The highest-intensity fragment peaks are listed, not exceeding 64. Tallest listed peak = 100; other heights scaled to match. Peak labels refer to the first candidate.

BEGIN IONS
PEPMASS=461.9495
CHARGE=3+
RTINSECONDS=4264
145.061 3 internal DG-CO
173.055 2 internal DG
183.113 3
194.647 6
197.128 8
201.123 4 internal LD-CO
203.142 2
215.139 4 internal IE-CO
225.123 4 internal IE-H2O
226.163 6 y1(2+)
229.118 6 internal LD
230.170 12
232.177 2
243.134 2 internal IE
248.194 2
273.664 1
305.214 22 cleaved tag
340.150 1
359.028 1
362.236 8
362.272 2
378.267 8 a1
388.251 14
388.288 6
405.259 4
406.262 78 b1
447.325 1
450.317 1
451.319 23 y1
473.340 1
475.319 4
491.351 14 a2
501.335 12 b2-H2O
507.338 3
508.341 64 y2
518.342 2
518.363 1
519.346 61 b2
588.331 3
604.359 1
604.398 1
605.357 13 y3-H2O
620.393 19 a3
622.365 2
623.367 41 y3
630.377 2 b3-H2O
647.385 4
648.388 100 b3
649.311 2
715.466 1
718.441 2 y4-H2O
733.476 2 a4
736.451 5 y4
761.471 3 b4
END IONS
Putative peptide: (tmtpro)-TIELDGK(tmtpro), probability 95%
Mass error: +0.0 ppm
Cleavages seen: 6 of 6
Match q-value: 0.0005
Precursor neutral mass: 1382.827 Da
Stretches of unproven order: none

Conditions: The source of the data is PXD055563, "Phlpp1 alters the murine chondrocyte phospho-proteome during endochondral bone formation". The sample was taken from Mus musculus. Sample details: material: chondrocytes; extract: total protein (unenriched); fraction: 03. The digesting enzyme was trypsin. The data come from Orbitrap Fusion Lumos.